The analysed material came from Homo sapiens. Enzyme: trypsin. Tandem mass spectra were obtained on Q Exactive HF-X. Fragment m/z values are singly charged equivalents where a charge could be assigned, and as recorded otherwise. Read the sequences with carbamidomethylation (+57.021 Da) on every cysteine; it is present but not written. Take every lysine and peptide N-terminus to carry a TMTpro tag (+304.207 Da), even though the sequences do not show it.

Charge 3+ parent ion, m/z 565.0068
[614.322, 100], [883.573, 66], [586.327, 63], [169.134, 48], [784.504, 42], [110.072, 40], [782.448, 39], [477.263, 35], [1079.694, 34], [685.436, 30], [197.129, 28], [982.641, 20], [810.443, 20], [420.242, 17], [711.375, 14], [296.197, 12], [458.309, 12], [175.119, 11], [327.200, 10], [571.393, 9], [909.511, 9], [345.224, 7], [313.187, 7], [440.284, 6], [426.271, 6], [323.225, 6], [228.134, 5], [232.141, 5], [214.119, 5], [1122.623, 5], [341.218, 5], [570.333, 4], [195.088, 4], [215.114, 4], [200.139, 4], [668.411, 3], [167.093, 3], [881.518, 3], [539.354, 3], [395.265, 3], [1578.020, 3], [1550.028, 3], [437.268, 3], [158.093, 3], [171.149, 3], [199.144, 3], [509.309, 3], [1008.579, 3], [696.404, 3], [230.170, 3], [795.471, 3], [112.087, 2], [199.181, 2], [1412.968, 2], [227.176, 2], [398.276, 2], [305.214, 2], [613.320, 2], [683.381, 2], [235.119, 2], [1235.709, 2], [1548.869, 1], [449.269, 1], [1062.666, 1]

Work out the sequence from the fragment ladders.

Taking the precursor at m/z 565.0068 with its charge of 3+, we get a neutral mass of 1691.999 Da.

The y-ion series, read from the C-terminus, with a start of 19.018 (water plus a proton):
y1 175.119: +156.101 = R
y2 232.141: +57.022 = G
y3 345.224: +113.083 = L/I
y4 458.309: +113.085 = L/I
y5 571.393: +113.084 = L/I
y6 685.436: +114.043 = N
y7 784.504: +99.068 = V
y8 883.573: +99.069 = V
y9 982.641: +99.068 = V
y10 1079.694: +97.053 = P
Taking the last y ion from MH+ leaves 613.31 = an unread stretch

b ladder as read from the N-terminus, with a proton (1.007) as the base:
b1 420.242: +419.235 = D with the terminal +304.21
b2 477.263: +57.021 = G
b3 614.322: +137.059 = H
b4 711.375: +97.053 = P
b5 810.443: +99.068 = V
b6 909.511: +99.068 = V
b7 1008.579: +99.068 = V
b8 1122.623: +114.044 = N
b9 1235.709: +113.086 = L/I

DGHPVVVNILIGR is the matched peptide, and its calculated mass is 1692.001 Da. These steps cannot tell L from I.

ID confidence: near certain, 99%
Annotation: b3 (614.32), y8 (883.57), a3 (586.33), int PV-CO (169.13), y7 (784.50), Imm-H (110.07), a5 (782.45), b2 (477.26), y10 (1079.69), y6 (685.44), int PV (197.13), y9 (982.64), b5 (810.44), b1 (420.24), b4 (711.38), int PVV (296.20), y4 (458.31), y1 (175.12), y5 (571.39), b6 (909.51), y3 (345.22), int VVN (313.19), int VNIL (440.28), int VVNI (426.27), int NI (228.13), y2 (232.14), int VN (214.12), b8 (1122.62), int NIL (341.22), int GH (195.09), y2-NH3 (215.11), int NI-CO (200.14), y6-NH3 (668.41), int GH-CO (167.09), a6 (881.52), int PVVV (395.27), y1-NH3 (158.09), int VV-CO (171.15), int VV (199.14), int PVVVN (509.31), b7 (1008.58), Imm-R-NH3 (112.09), int IL-CO (199.18), int IL (227.18), intact tag (305.21), a4 (683.38), int HP (235.12), b9 (1235.71), a2 (449.27), y10-NH3 (1062.67)